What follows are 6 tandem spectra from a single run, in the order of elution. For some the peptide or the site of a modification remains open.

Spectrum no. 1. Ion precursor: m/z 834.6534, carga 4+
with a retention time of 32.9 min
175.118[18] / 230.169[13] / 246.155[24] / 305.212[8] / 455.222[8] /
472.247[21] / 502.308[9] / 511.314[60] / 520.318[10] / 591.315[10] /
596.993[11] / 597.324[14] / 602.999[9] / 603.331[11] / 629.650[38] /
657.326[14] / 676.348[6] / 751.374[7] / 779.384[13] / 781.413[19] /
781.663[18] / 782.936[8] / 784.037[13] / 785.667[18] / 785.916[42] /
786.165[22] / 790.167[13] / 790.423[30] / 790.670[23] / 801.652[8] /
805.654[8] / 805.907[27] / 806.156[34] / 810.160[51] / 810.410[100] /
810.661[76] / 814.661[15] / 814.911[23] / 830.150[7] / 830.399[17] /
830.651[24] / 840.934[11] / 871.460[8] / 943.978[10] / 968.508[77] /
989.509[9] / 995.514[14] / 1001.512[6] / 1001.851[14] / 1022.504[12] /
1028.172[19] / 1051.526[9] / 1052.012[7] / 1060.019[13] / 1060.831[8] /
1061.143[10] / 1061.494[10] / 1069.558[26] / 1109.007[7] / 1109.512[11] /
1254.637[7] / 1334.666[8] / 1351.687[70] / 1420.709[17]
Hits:
#1 [TMTpro]-QK[TMTpro]SS[Phospho]PVNNHHS[Phospho]PGQTPTLGQPEAR [95%]
#2 [TMTpro]-QK[TMTpro]S[Phospho]SPVNNHHS[Phospho]PGQTPTLGQPEAR [5%]
Positional isomers that this scan does not fully resolve.
Ion assignments (top candidate):
prec-H3PO4^4 M+1: 810.410
y9: 968.508
prec-H3PO4^4 M+2: 810.661
y13: 1351.687
b4-H3PO4^2: 511.314
prec-H3PO4^4: 810.160
y10: 1069.558
y2: 246.155
prec-NH3^4 M+1: 830.651
y4: 472.247
y1: 175.118
prec-NH3^4: 830.399
y14-H3PO4: 1420.709
y6: 657.326
y15-H3PO4^2: 779.384
y20-H3PO4^2: 1060.019
b9^2: 840.934
y20^2 M+1: 1109.512
b11-H3PO4^2: 943.978
b13-NH3^2: 1061.494
y4-NH3: 455.222
y13-NH3: 1334.666
y8: 871.460
intact tag: 305.212
prec-H2O^4: 830.150
y12: 1254.637
y20^2: 1109.007
y13^2: 676.348

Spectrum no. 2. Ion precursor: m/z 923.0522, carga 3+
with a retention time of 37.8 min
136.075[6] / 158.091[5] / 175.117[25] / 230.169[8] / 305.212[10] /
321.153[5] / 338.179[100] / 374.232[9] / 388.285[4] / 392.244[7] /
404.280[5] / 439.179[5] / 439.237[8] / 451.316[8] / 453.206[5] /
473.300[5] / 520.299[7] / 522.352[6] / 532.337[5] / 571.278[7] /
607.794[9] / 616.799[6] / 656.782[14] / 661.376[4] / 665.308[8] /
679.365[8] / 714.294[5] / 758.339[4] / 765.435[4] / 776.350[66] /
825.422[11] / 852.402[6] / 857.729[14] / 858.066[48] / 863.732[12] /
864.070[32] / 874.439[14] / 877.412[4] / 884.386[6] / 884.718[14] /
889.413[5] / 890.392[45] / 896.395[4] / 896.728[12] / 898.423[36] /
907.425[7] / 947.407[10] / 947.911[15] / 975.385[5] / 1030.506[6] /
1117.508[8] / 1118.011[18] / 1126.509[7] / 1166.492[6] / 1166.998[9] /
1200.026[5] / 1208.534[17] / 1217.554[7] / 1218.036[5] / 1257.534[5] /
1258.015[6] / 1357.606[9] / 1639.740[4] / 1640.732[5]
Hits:
#1 [TMTpro]-S[Phospho]VQEGENPDDGVRGS[Phospho]PPEDYR [90%]
Ion assignments:
y2: 338.179
y6: 776.350
prec-H3PO4^3: 890.392
y1: 175.117
b15-H3PO4^2 M+1: 947.911
y11^2: 656.782
b15-H3PO4^2: 947.407
intact tag: 305.212
b19-H3PO4^2 M+1: 1166.998
y11-H3PO4^2: 607.794
b10-H3PO4: 1357.606
y12-H3PO4^2: 665.308
b2: 571.278
b7-H3PO4: 1030.506
b13^2: 884.386
Y immonium: 136.075
b19-H3PO4^2: 1166.492
b2-H3PO4: 473.300
y2-NH3: 321.153
y3: 453.206
internal PPED: 439.179
y1-NH3: 158.091
y12^2: 714.294
y6-H2O: 758.339

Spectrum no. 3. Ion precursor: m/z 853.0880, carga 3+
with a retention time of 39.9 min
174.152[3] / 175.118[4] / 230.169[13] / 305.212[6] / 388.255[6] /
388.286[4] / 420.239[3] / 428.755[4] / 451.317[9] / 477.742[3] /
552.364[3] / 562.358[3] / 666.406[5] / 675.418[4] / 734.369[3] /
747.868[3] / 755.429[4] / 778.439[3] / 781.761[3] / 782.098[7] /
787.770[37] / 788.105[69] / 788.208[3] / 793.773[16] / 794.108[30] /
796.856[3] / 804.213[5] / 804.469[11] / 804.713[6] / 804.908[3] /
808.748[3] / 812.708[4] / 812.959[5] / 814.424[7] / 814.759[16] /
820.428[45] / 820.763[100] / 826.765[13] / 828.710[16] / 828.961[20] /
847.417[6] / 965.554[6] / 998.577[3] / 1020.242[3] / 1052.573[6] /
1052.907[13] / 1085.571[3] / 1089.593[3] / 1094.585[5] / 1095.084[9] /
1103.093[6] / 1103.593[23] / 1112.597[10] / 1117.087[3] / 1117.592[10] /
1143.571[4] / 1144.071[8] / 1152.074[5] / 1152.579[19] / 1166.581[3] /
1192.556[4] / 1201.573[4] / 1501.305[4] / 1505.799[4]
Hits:
#1 [TMTpro]-TRS[Phospho]RS[Phospho]PESQVIGENTK[TMTpro] [70%]
#2 [TMTpro]-T[Phospho]RSRS[Phospho]PESQVIGENTK[TMTpro] [10%]
#3 other [20%]
Positional isomers that this scan does not fully resolve.
Ion assignments (top candidate):
prec-H3PO4^3 M+1: 820.763
prec-H3PO4^3: 820.428
y1: 451.317
y6: 965.554
intact tag: 305.212
prec-NH3^3: 847.417
y3: 666.406
y11: 1505.799
b2: 562.358
y2: 552.364
b10-H3PO4^2: 747.868
b5-H3PO4^2: 477.742
b10^2: 796.856

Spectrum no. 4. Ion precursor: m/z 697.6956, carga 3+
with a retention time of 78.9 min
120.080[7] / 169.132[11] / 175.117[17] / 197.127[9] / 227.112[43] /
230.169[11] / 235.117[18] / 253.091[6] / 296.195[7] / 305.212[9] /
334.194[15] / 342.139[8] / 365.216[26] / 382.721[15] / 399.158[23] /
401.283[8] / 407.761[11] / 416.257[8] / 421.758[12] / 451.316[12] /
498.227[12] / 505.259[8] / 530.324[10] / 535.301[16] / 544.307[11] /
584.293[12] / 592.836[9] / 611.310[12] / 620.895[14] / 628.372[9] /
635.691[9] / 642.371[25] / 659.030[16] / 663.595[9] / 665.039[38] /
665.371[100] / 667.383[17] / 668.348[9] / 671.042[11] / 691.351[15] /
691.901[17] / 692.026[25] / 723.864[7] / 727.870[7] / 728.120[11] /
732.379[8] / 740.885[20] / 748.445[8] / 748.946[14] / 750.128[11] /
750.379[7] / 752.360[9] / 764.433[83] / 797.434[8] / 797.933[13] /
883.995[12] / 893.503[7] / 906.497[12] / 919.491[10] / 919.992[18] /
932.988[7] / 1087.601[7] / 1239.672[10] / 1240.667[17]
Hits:
#1 [TMTpro]-QRAS[Phospho]LSSAPVVLVGDHA [98%]
Ion assignments:
y2: 227.112
prec-H3PO4^3: 665.039
b4-H3PO4^2: 365.216
b10-H3PO4^2: 642.371
prec-NH3^3: 692.026
y4: 399.158
b11^2: 740.885
b11-H3PO4^2: 691.901
b10^2: 691.351
b12^2 M+1: 797.933
y5: 498.227
y6: 611.310
b15-H3PO4^2: 883.995
y9: 906.497
b5-H3PO4^2: 421.758
b8-H2O^2: 584.293
b8-H3PO4^2: 544.307
intact tag: 305.212
b9-H3PO4^2: 592.836
b6-H2O^2: 505.259
b12^2: 797.434
b11-NH3^2: 732.379
y3: 342.139
b12-H3PO4^2: 748.445
internal PVV: 296.195
b15^2: 932.988
b8-H3PO4: 1087.601

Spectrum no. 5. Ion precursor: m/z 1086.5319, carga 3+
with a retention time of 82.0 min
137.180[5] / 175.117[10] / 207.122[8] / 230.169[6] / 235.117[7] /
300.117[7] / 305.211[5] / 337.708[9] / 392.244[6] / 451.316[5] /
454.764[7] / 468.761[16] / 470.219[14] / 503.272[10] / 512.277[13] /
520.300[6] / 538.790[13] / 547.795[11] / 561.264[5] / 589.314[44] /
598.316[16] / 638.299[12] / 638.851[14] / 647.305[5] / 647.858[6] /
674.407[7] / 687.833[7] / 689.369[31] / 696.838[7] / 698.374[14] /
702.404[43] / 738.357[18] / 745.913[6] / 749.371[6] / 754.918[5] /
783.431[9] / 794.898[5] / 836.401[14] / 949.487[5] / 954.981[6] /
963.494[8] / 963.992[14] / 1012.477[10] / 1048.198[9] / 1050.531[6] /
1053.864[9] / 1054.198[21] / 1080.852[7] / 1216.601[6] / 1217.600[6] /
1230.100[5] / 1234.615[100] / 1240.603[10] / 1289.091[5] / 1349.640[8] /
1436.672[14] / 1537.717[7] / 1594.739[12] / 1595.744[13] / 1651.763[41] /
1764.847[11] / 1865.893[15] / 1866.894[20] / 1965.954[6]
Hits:
#1 [TMTpro]-SQS[Phospho]LPHSATVTLGGTSDPSTLSSSALSER [99%]
Ion assignments:
y12: 1234.615
b3-H3PO4: 589.314
b4-H3PO4: 702.404
y17: 1651.763
prec-H3PO4^3 M+1: 1054.198
y19 M+1: 1866.894
b11-H2O^2: 738.357
b6-H3PO4^2: 468.761
b9-H3PO4^2: 598.316
y19: 1865.893
y8: 836.401
y14: 1436.672
b17-H3PO4^2 M+1: 963.992
b11-H3PO4^2: 698.374
b7-H3PO4^2: 512.277
y16 M+1: 1595.744
b9-H2O^2: 638.299
y16: 1594.739
b8-H3PO4^2: 547.795
y18: 1764.847
b17^2: 1012.477
y1: 175.117
b2-NH3: 503.272
b13-H3PO4^2: 783.431
prec-H3PO4^3: 1053.864
b17-H3PO4^2: 963.494
internal PH-CO: 207.122
y13: 1349.640
prec-NH3^3: 1080.852
y15: 1537.717
internal PH: 235.117
internal SDP: 300.117
b10^2: 696.838
b10-H2O^2: 687.833
y7: 749.371
b10-H3PO4^2: 647.858
y12-NH3: 1217.600
b1: 392.244
y12-H2O: 1216.601
b2: 520.300
y10: 1050.531
b12-H3PO4^2: 754.918
b7^2: 561.264
y9: 949.487
b9^2: 647.305
intact tag: 305.211
b12-H2O^2: 794.898

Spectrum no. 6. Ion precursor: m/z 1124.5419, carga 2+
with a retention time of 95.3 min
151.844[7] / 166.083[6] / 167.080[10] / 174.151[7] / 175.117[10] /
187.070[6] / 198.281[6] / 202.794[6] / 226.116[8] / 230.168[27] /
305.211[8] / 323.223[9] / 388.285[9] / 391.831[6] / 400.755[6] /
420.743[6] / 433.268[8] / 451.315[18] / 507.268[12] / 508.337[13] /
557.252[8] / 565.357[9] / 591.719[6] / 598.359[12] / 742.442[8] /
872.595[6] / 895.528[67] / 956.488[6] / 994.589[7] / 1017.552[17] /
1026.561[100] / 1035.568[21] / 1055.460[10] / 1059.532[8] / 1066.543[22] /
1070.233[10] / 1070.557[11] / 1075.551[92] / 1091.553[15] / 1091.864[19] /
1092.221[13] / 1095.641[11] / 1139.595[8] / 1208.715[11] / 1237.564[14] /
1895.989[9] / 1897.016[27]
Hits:
#1 [TMTpro]-SDS[Phospho]QAS[Phospho]LTVPLSPQVVR [85%]
#2 other [15%]
Ion assignments:
prec-H3PO4^2: 1075.551
y8: 895.528
b2: 507.268
y5: 598.359
y10: 1095.641
y11: 1208.715
b7-H3PO4: 1055.460
y1: 175.117
intact tag: 305.211
y9: 994.589

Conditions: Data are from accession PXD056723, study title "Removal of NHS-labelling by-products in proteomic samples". Organisms in this study: Homo sapiens and Bos taurus. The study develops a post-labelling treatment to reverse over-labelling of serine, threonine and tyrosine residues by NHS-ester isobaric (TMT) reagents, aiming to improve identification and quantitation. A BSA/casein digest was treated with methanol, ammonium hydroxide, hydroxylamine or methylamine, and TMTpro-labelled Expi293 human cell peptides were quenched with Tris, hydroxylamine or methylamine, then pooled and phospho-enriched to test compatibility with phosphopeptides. Sample conditions: strain: Expi293; material: cell line tryptic peptides; treatment: pooled quench conditions; extract: phosphopeptide enriched (Zr IMAC); pooled channels: Tris, hydroxylamine, methylamine quench. The sample was digested using trypsin. Acquired on Orbitrap Ascend with HCD.